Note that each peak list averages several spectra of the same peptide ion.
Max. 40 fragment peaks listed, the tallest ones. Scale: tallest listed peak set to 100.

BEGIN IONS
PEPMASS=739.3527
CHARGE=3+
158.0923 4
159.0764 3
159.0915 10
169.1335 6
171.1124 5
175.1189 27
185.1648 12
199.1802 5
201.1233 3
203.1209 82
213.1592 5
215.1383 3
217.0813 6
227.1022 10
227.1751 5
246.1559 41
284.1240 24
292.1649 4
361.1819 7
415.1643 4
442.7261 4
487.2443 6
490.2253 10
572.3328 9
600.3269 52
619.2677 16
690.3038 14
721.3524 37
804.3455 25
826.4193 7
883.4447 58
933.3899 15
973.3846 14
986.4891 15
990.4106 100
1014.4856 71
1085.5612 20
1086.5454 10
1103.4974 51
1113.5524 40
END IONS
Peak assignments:
175.12 → y1
246.16 → y2
361.18 → y3
490.23 → y4
619.27 → y5
690.30 → y6
804.35 → y7
933.39 → y8
990.41 → y9
1103.50 → y10
487.24 → b4
600.33 → b5
826.42 → b7
883.44 → b8
1014.49 → b9
1113.55 → b10
158.09 → y1-17
973.38 → y9-17
572.33 → a5
986.49 → a9
1085.56 → a10
171.11 → int(IG)
185.16 → int(VI-28)
213.16 → int(VI)
227.10 → int(PE)
284.12 → int(PEG)
415.16 → int(PEGM)
Proposed peptide: RAC[Carbamidomethyl]VIPEGMVIGENAEEDAR
Match confidence: 99%
Chemical formula: C90H150N28O33S2 | Theoretical neutral mass: 2215.0362 Da | Share of listed intensity explained: 79% | Cleavages seen: 15 of 19 | Residues the ladder does not order: R1-V4, P6-E7

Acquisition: Taxonomy: Escherichia coli. The data were collected using HCD fragmentation.